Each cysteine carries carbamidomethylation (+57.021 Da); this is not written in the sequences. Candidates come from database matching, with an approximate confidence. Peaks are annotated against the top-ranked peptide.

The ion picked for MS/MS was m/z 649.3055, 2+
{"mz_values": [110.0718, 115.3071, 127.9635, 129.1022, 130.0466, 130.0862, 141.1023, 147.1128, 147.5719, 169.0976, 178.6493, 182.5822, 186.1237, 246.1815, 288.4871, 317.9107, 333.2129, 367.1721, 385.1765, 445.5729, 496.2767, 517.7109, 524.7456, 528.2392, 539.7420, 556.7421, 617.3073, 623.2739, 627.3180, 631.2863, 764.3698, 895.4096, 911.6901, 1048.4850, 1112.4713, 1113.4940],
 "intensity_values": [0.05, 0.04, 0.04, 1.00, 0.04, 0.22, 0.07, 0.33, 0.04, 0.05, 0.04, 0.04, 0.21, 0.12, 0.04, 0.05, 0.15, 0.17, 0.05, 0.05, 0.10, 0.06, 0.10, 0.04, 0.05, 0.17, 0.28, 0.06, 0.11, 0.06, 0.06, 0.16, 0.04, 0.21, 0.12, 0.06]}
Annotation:
129.1022 → y1-H2O+
147.1128 → y1+
617.3073 → precursor-CH4SO++
130.0862 → y1-NH3+
186.1237 → b2+
1048.4850 → y10-CH4SO+
556.7421 → y10++
333.2129 → y3+
246.1815 → y2+
627.3180 → y5+
496.2767 → y4+
524.7456 → y10-CH4SO++
517.7109 → b10-H2O++
764.3698 → y6+
110.0718 → imm(H)
169.0976 → b2-NH3+
528.2392 → y9++
Putative IDs:
- GKGGSM[+15.9949]HMYSVK, probability 0.98
Precursor mass error: +0.7 ppm | Explained intensity: 73% | Backbone bonds with an ion: 8 of 11 | Precursor neutral mass: 1296.596 Da

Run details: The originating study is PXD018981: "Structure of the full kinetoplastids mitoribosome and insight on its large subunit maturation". The study covers Leishmania tarentolae and Trypanosoma cruzi cruzi. Spectrometer: Q Exactive.